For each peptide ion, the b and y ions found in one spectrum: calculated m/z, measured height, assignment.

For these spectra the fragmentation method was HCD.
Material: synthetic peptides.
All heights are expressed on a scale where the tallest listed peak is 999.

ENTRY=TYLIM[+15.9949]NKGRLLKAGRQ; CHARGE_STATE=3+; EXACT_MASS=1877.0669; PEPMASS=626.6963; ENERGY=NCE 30
m/z (Th),Height,assignment
147.076,525,y1
265.118,814,b2
360.199,97,y3
378.202,402,b3
431.236,134,y4
491.286,51,b4
499.815,141,y9^2
547.295,100,b9^2
559.331,215,y5
563.862,96,y10^2
603.837,34,b10^2
620.883,296,y11^2
660.379,61,b11^2
672.415,36,y6
694.401,797,y12^2
724.426,92,b12^2
750.943,704,y13^2
807.485,999,y14^2
889.017,47,y15^2

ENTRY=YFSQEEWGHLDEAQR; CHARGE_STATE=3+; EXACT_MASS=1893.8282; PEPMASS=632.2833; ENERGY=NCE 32
m/z (Th),Height,assignment
175.119,714,y1
252.132,65,y4^2
303.178,135,y2
311.139,360,b2
374.215,174,y3
398.171,56,b3
434.717,201,y7^2
463.228,180,y8^2
503.257,334,y4
556.268,217,y9^2
618.284,384,y5
620.789,168,y10^2
685.310,230,y11^2
731.368,368,y6
749.339,166,y12^2
792.856,999,y13^2
866.390,156,y14^2
868.427,277,y7
925.449,470,y8
1111.528,175,y9
1240.571,90,y10

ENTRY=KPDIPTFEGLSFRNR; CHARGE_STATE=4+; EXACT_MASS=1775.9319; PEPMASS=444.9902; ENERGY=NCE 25
m/z (Th),Height,assignment
175.119,45,y1
226.155,27,b2
264.821,5,y6^3
276.163,38,b5^2
289.162,8,y2
296.669,18,y4^2
326.687,13,b6^2
340.185,61,y5^2
341.182,47,b3
375.865,67,y9^3
396.727,49,y6^2
425.238,840,y7^2
441.898,88,y11^3
454.266,488,b4
464.742,6,b8^2
489.759,999,y8^2
551.319,21,b5
563.294,805,y9^2
613.817,199,y10^2
652.366,270,b6
662.344,63,y11^2
776.399,6,y13^2
799.435,51,b7

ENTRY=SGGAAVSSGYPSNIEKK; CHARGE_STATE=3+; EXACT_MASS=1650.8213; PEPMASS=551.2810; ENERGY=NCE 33
m/z (Th),Height,assignment
145.061,310,b2
147.113,138,y1
202.082,537,b3
273.119,205,b4
275.208,122,y2
344.156,241,b5
404.250,52,y3
408.235,269,y7^2
443.225,86,b6
489.766,41,y8^2
518.277,70,y9^2
530.257,37,b7
561.793,118,y10^2
605.309,431,y11^2
631.377,38,y5
654.843,229,y12^2
674.310,29,b9
690.362,215,y13^2
718.409,89,y6
725.880,62,y14^2
754.391,134,y15^2
782.902,63,y16^2
815.462,999,y7
978.525,74,y8
1035.547,129,y9
1122.579,107,y10
1209.611,208,y11
1308.679,28,y12

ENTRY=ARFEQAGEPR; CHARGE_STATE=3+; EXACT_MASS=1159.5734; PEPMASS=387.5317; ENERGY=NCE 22
m/z (Th),Height,assignment
175.119,85,y1
228.146,101,b2
229.622,44,y4^2
252.632,43,b4^2
265.140,50,y5^2
272.172,556,y2
316.661,198,b5^2
352.180,75,b6^2
375.214,69,b3
401.214,109,y3
458.236,999,y4
504.257,297,b4
529.273,499,y5
632.315,344,b5
657.331,15,y6
703.352,51,b6
760.374,19,b7

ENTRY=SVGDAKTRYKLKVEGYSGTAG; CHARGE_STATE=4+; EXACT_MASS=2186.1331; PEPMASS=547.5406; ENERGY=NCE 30
m/z (Th),Height,assignment
147.076,999,y2
187.108,791,b2
244.129,80,b3
248.124,34,y3
359.156,73,b4
525.967,54,b14^3
541.280,36,y11^2
553.801,42,b10^2
599.328,239,b16^3
605.327,34,y12^2
610.335,68,y17^3
610.343,68,b11^2
628.339,327,b17^3
647.346,981,b18^3
648.678,30,y18^3
659.336,41,b7
674.391,53,b12^2
681.029,832,b19^3
704.708,124,b20^3
723.925,64,b13^2
788.446,62,b14^2
816.957,62,b15^2
898.489,189,b16^2
914.999,40,y17^2
942.005,76,b17^2
970.515,168,b18^2
1021.039,41,b19^2

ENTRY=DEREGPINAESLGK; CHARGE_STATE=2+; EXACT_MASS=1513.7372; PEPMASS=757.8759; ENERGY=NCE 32
m/z (Th),Height,assignment
147.113,229,y1
204.134,766,y2
245.077,18,b2
317.218,249,y3
401.178,76,b3
404.250,363,y4
456.215,79,b8^2
491.733,173,b9^2
530.221,68,b4
533.293,66,y5
556.254,62,b10^2
587.242,70,b5
599.770,79,b11^2
604.330,109,y6
635.841,133,y12^2
700.362,999,y13^2
718.373,163,y7
797.379,293,b7
911.422,194,b8
928.510,55,y9
982.459,148,b9
985.531,107,y10
1111.501,385,b10
1114.574,62,y11
1198.533,385,b11
1311.618,257,b12
1368.639,157,b13

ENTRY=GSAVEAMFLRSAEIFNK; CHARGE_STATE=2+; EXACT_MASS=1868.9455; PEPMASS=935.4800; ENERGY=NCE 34
m/z (Th),Height,assignment
147.113,619,y1
216.098,271,b3
261.156,861,y2
315.166,251,b4
408.224,535,y3
521.308,253,y4
650.351,185,y5
964.521,203,y8
1062.540,163,b10
1077.605,161,y9
1224.674,271,y10
1349.652,999,b13
1355.714,353,y11
1426.751,313,y12
1462.736,410,b14
1555.794,424,y13
1609.804,319,b15
1723.847,185,b16

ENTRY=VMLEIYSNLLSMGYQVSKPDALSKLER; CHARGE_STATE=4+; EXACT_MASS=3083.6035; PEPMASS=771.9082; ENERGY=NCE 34
m/z (Th),Height,assignment
175.119,381,y1
231.116,999,b2
249.157,454,y6^3
304.162,69,y2
344.200,346,b3
408.751,41,y7^2
417.246,118,y3
473.243,397,b4
514.790,221,y9^2
545.341,45,y4
564.309,81,y15^3
578.838,94,y10^2
586.327,123,b5
622.354,145,y11^2
632.373,209,y5
671.888,80,y12^2
735.917,114,y13^2
749.390,75,b6
750.403,81,y20^3
816.494,212,y7
817.449,213,y14^2
836.422,71,b7
845.960,451,y15^2
911.480,254,y16^2
931.521,87,y8
950.465,75,b8
954.996,679,y17^2
1011.538,418,y18^2
1028.573,919,y9
1063.549,90,b9
1068.080,79,y19^2
1156.668,117,y10
1168.618,113,y21^2
1243.700,313,y11
1342.769,176,y12

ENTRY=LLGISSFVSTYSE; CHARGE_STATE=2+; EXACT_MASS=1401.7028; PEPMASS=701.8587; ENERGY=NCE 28
m/z (Th),Height,assignment
148.060,357,y1
227.175,166,b2
235.092,999,y2
284.197,136,b3
397.281,47,b4
398.156,197,y3
484.313,25,b5
499.203,46,y4
586.235,112,y5
685.304,51,y6
718.413,75,b7
817.482,118,b8
832.372,17,y7
904.514,36,b9
1005.562,40,b10
1168.625,19,b11
1176.542,11,y11
1255.657,11,b12

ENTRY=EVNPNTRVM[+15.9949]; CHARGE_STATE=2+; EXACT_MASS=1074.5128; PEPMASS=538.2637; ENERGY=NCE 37
m/z (Th),Height,assignment
166.053,197,y1
229.118,218,b2
265.122,81,y2
343.161,37,b3
367.187,369,y6^2
421.223,76,y3
522.270,220,y4
636.313,324,y5
733.366,999,y6
847.409,307,y7

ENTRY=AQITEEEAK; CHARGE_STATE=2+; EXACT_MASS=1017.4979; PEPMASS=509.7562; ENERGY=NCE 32
m/z (Th),Height,assignment
147.113,49,y1
200.103,926,b2
218.150,132,y2
313.187,53,b3
347.193,82,y3
353.666,26,y6^2
410.208,8,y7^2
414.235,9,b4
474.238,4,y8^2
476.235,145,y4
605.278,149,y5
706.325,746,y6
819.409,999,y7
947.468,8,y8

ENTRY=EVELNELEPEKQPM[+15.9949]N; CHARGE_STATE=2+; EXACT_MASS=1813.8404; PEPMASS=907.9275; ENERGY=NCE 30
m/z (Th),Height,assignment
133.061,9,y1
229.118,112,b2
280.096,93,y2
358.161,294,b3
377.149,999,y3
430.203,12,y7^2
471.245,62,b4
505.208,63,y4
585.288,60,b5
633.302,106,y5
714.330,141,b6
729.351,17,y12^2
762.345,19,y6
768.383,7,b13^2
827.415,48,b7
859.398,652,y7
956.457,46,b8
988.440,127,y8
1101.525,85,y9
1182.552,5,b10
1230.567,46,y10
1344.610,61,y11
1438.706,105,b12
1457.694,15,y12
1586.737,4,y13

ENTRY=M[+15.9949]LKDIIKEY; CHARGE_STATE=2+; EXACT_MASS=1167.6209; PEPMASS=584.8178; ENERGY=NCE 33
m/z (Th),Height,assignment
182.081,676,y1
261.127,255,b2
311.124,93,y2
389.222,160,b3
439.219,654,y3
454.758,271,y7^2
494.281,822,b8^2
504.249,458,b4
552.303,165,y4
617.333,977,b5
730.417,999,b6
780.414,230,y6
858.512,224,b7
908.509,288,y7